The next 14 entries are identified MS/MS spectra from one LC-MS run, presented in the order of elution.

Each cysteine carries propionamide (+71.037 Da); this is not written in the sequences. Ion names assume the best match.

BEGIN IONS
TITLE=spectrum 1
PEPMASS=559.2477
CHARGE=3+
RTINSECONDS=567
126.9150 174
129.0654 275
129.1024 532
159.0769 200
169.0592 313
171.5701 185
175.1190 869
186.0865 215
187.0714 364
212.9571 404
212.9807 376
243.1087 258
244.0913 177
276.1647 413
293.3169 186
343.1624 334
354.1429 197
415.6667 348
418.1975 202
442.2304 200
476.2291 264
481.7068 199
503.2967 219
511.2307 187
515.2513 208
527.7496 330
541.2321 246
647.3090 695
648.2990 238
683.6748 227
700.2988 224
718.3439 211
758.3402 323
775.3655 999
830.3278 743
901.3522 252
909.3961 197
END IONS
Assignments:
175.1190 y1 +R
276.1647 y2 +T
647.3090 y5 +NQE
718.3439 y6 +A
775.3655 y7 +G
187.0714 b2 +EG
830.3278 b8
415.6667 b8^2
901.3522 b9 +A
515.2513 y4-18
758.3402 y7-17
169.0592 b2-18
511.2307 b5-18
159.0769 a2
129.0654 AG internal
186.0865 AN internal
243.1087 NQ internal
244.0913 GEG internal
First choice: EGRGEGEDAGANQETR - good
Explained intensity: 59%; Bonds covered: 7 of 15; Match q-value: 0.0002; Protein match: Serine and arginine rich splicing factor 4 (SRSF4, A0ABI0NWG2); Protein positions: 480-495

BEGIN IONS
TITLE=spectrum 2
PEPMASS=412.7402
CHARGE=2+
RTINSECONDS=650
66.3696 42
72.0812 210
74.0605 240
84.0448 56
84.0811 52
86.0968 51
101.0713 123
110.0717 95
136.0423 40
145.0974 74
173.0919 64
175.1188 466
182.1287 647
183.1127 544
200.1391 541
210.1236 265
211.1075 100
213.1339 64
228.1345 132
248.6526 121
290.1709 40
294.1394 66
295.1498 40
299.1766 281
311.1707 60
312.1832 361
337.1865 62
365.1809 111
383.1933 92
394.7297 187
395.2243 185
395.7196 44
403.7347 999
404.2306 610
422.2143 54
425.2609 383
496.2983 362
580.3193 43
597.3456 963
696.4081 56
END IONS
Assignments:
175.1188 y1 +R
425.2609 y3 +LH
496.2983 y4 +A
248.6526 y4^2
597.3456 y5 +T
299.1766 y5^2
696.4081 y6 +V
228.1345 b2 +QV
295.1498 y2-17
580.3193 y5-17
290.1709 y5-18^2
210.1236 b2-18
211.1075 b2-17
311.1707 b3-18
383.1933 b4-17
101.0713 a1
200.1391 a2
403.7347 parent-18^2
404.2306 parent-17^2
145.0974 TA-28 internal
173.0919 TA internal
72.0812 immonium V
74.0605 immonium T
84.0448 immonium Q-17
86.0968 immonium L/I
110.0717 immonium H
First choice: QVTALHR - firm
Explained intensity: 72%; Bonds covered: 5 of 6; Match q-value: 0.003; Protein match: Beta-ureidopropionase 1 (UPB1, A0A3Q1MFR9); Protein positions: 92-98

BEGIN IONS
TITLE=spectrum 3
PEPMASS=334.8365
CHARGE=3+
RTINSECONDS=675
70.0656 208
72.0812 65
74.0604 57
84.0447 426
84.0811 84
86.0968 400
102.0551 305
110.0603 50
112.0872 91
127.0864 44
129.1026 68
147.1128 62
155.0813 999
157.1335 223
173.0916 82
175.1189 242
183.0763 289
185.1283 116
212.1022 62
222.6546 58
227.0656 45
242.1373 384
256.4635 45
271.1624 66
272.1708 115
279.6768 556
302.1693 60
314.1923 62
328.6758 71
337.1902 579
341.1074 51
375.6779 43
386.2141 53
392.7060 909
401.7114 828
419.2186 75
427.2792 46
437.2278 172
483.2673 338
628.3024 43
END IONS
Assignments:
175.1189 y1 +R
222.6546 y3^2 +LR
279.6768 y4^2 +N
337.1902 y5^2 +D
401.7114 y6^2 +E
437.2278 y7^2 +A
314.1923 y2-17
427.2792 y3-17
271.1624 y4-17^2
328.6758 y5-17^2
392.7060 y6-18^2
183.0763 b2-18
102.0551 a1
173.0916 a2
84.0447 immonium E-18
86.0968 immonium L/I
112.0872 immonium R-17
First choice: EAEDNLRR - firm
Explained intensity: 61%; Bonds covered: 6 of 7; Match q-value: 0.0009

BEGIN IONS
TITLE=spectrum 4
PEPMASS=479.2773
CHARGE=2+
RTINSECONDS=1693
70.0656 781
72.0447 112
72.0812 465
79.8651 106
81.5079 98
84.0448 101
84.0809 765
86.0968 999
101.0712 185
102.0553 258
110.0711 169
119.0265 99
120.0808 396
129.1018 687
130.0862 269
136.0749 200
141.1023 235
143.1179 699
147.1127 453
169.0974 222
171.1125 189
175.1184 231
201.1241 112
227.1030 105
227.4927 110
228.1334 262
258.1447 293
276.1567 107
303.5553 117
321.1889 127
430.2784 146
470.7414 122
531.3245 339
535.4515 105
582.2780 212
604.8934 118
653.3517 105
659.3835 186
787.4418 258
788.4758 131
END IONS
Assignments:
175.1184 y1 +R
430.2784 y4 +AAL
531.3245 y5 +T
659.3835 y6 +Q
787.4418 y8 +GA
171.1125 b2 +GL
228.1334 b3 +G
321.1889 y6-18^2
143.1179 a2
84.0448 immonium Q-17
86.0968 immonium L/I
101.0712 immonium Q
First choice: GLGAQTAALR - good
Explained intensity: 35%; Bonds covered: 6 of 9; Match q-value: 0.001; Protein match: Disco interacting A (DIP2A, A0A3Q1MEE5); Protein positions: 1250-1259

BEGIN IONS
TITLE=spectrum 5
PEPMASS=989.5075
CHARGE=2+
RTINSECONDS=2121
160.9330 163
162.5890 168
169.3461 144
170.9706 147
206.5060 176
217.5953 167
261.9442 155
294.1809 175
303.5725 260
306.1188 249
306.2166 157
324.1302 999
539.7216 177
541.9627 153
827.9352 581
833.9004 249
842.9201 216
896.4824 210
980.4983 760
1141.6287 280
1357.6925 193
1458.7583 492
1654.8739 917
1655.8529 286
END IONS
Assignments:
294.1809 y2 +FK
1141.6287 y10
1357.6925 y12 +SE
1458.7583 y13 +T
1654.8739 y15 +PV
827.9352 y15^2
896.4824 y16^2 +H
324.1302 b3 +EGH
842.9201 b16^2
306.1188 b3-18
833.9004 b16-18^2
980.4983 parent-18^2
First choice: EGHPVTSEPSRPEPAIFK - good
Explained intensity: 71%; Bonds covered: 6 of 17; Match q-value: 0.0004; Protein match: Thiosulfate sulfurtransferase (TST, P00586); Protein positions: 137-154

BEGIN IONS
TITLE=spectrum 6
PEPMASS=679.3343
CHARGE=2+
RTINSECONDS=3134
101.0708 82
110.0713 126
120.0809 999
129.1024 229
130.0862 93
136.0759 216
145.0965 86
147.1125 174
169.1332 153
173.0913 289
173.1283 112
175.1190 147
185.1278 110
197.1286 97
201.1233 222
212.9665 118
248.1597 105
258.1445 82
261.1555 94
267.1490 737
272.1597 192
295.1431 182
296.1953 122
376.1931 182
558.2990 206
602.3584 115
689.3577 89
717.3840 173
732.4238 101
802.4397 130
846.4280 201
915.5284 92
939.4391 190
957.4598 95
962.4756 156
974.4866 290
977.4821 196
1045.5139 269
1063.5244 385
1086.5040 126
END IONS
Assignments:
147.1125 y1 +K
248.1597 y2 +T
732.4238 y7
962.4756 y9 +DD
1063.5244 y10 +T
295.1431 b2 +FF
129.1024 y1-18
130.0862 y1-17
1045.5139 y10-18
267.1490 a2
185.1278 AL internal
101.0708 immonium Q
120.0809 immonium F
First choice: FFTDDTQAALTK - good
Explained intensity: 47%; Bonds covered: 5 of 11; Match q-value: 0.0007; Protein match: E3 UFM1-protein ligase 1 (UFL1, A1A4I9); Protein positions: 558-569
Probably co-isolated: LSLAQEDLISNR (2+), giving y1 175.1190, b2 201.1233, y3 376.1931, y5 602.3584, y6 717.3840, y7 846.4280, y8 974.4866

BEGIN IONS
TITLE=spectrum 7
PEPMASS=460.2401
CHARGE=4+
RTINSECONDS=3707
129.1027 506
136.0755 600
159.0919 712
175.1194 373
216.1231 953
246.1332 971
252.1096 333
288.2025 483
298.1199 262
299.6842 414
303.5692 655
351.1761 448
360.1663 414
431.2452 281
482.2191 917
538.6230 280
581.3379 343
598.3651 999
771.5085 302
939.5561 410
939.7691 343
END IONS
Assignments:
175.1194 y1 +R
288.2025 y2 +L
598.3651 y5 +PNV
299.6842 y5^2
252.1096 b2 +HN
351.1761 b3 +V
482.2191 b4 +M
581.3379 y5-17
159.0919 immonium W
First choice: HNVMISTEWAAPNVLR - good
Explained intensity: 46%; Bonds covered: 6 of 15; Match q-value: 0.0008; Protein match: Methanethiol oxidase (SELENBP1, Q2KJ32); Protein positions: 196-211

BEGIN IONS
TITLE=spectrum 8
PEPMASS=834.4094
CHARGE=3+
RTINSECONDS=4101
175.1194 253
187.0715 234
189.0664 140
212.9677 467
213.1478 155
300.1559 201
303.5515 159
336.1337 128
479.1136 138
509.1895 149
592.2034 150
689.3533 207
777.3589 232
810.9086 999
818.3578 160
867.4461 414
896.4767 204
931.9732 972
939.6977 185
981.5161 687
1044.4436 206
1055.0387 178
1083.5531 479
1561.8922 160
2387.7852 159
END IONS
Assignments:
175.1194 y1 +R
689.3533 y12^2
810.9086 y15^2 +GSV
867.4461 y16^2 +I
931.9732 y17^2 +E
981.5161 y18^2 +V
1055.0387 y19^2 +F
1083.5531 y20^2 +G
189.0664 b2 +MG
336.1337 b3 +F
187.0715 EG internal
300.1559 EIG internal
First choice: MGFGFVEIGSVTPEPQEGNPRPR - good
Explained intensity: 66%; Bonds covered: 9 of 22; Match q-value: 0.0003; Protein match: Dihydroorotate dehydrogenase (quinone), mitochondrial (DHODH, Q5E9W3); Protein positions: 110-132

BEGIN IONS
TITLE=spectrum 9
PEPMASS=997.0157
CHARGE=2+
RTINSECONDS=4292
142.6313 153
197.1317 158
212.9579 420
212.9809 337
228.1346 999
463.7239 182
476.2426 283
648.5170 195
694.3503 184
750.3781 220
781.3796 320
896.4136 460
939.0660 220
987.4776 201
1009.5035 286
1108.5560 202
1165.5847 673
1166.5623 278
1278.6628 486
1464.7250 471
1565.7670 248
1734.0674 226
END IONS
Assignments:
476.2426 y5
694.3503 y7 +AF
781.3796 y8 +S
896.4136 y9 +D
1009.5035 y10 +I
1108.5560 y11 +V
1165.5847 y12 +G
1278.6628 y13 +L
1464.7250 y15 +GE
1565.7670 y16 +T
228.1346 b2 +VQ
First choice: VQLSTGELGVIDSAFGQSGK - firm
Explained intensity: 64%; Bonds covered: 11 of 19; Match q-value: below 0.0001; Protein match: Selenocysteine-specific elongation factor (EEFSEC, A0AAA9TPD5); Protein positions: 502-521

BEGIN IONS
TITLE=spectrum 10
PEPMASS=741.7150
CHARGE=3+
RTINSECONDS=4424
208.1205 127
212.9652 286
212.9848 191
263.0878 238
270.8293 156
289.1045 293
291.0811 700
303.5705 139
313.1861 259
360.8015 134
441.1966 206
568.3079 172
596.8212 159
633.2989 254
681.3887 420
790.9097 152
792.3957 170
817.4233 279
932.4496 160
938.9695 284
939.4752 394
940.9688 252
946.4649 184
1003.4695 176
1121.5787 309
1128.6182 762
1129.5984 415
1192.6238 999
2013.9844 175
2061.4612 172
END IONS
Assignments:
633.2989 y5
817.4233 y7 +AL
946.4649 y8 +E
1003.4695 y9 +G
568.3079 b6
681.3887 b7 +I
1121.5787 b11
313.1861 ALQ internal
441.1966 PLDD internal
First choice: IPGSVNIPLDDVGEALQM(+15.99)NPK - good
Explained intensity: 26%; Bonds covered: 7 of 20; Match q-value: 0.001

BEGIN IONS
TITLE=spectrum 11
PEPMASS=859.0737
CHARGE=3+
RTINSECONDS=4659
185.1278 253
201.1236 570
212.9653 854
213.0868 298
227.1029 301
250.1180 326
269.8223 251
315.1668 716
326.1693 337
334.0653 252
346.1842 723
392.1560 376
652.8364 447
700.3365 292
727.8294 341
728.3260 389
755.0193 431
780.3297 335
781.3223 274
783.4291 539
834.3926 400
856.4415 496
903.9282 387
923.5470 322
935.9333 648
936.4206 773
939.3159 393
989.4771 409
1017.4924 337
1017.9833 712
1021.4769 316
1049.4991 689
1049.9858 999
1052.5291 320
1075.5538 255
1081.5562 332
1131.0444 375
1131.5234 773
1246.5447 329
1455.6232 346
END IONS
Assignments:
346.1842 y3 +NGR
780.3297 y7
1131.5234 y10 +ITH
727.8294 y13^2 +GHE
935.9333 y17^2
1049.4991 y20^2 +GGI
1131.0444 y21^2 +Y
201.1236 b2 +SL
315.1668 b3 +N
903.9282 y17-64^2
1017.4924 y20-64^2
392.1560 NYGG internal
728.3260 y13^2 M+1
First choice: SLNYGGIGM(+15.99)VIGHEITHGFDDNGR - good
Explained intensity: 37%; Bonds covered: 8 of 23; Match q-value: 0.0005; Protein match: Neprilysin (MME, E1BPL8); Protein positions: 572-595

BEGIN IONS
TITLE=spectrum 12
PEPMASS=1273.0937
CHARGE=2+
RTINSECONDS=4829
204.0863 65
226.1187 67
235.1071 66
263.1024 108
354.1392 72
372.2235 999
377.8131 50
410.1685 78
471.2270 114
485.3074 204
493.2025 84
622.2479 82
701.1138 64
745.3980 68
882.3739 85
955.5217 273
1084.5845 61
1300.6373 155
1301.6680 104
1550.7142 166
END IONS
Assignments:
372.2235 y4
485.3074 y5 +I
745.3980 y7 +ME
955.5217 y9 +PI
1084.5845 y10 +E
1300.6373 y12 +SE
1550.7142 y14 +SY
263.1024 b2 +DF
410.1685 b3 +F
882.3739 b7
493.2025 b4-18
622.2479 b5-18
235.1071 a2
226.1187 PGA internal
471.2270 EPIM internal
First choice: DFFTEQNLSYSEEPIMEIPGAK - good
Explained intensity: 88%; Bonds covered: 10 of 21; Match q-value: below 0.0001; Protein match: Thiopurine S-methyltransferase (TPMT, Q17QQ2); Protein positions: 98-119

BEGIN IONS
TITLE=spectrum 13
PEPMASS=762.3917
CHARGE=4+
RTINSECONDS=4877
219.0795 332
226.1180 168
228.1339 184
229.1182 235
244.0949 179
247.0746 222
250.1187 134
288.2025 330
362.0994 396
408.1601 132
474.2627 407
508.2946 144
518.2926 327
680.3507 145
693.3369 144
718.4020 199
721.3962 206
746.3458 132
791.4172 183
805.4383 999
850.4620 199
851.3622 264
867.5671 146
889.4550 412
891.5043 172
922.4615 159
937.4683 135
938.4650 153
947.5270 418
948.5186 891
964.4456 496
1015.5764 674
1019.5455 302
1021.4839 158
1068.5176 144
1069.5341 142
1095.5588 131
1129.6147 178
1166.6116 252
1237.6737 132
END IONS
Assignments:
288.2025 y2 +LR
518.2926 y4 +TE
718.4020 y6 +TV
805.4383 y7 +S
1015.5764 y9 +PI
508.2946 y9^2
1129.6147 y10 +N
851.3622 b8
964.4456 b9 +I
First choice: AFADAM(+15.99)EVIPSTLAENAGLNPISTVTELR - good
Explained intensity: 34%; Bonds covered: 8 of 28; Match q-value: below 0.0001; Protein match: T-complex protein 1 subunit delta (CCT4, Q2T9X2); Protein positions: 456-484

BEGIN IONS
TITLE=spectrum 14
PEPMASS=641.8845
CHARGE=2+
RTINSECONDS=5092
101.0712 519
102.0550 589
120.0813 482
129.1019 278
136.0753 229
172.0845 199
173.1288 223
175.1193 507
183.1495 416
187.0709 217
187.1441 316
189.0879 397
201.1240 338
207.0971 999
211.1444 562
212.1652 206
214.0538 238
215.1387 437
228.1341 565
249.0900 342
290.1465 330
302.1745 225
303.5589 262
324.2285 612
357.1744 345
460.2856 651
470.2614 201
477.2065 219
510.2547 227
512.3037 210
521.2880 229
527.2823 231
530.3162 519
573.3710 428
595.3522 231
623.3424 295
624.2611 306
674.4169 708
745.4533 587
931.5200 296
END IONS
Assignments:
207.0971 y2 +TS
530.3162 y5 +PLL
228.1341 b2 +LN
357.1744 b3 +E
470.2614 b4 +L
527.2823 b5 +G
189.0879 y2-18
302.1745 y3-18
512.3037 y5-18
510.2547 b5-17
623.3424 b6-17
324.2285 LLP internal
102.0550 immonium E
First choice: LNELGLLPLLTS - firm
Explained intensity: 36%; Bonds covered: 6 of 11; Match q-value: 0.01; Protein match: Single-strand selective monofunctional uracil DNA glycosylase (SMUG1, Q59I47); Protein positions: 261-272
Probably co-isolated: TM(+15.99)VEFLEQGEATLSVVR (3+), giving y1 175.1193, b2 249.0900, y4 460.2856, y5 573.3710, y6 674.4169, y7 745.4533, y9 931.5200

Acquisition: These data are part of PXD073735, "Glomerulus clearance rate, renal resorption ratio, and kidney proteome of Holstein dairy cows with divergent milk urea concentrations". The analysed material came from Bos taurus. The protein sample was treated with trypsin for digestion. Which instrument? Q Exactive HF.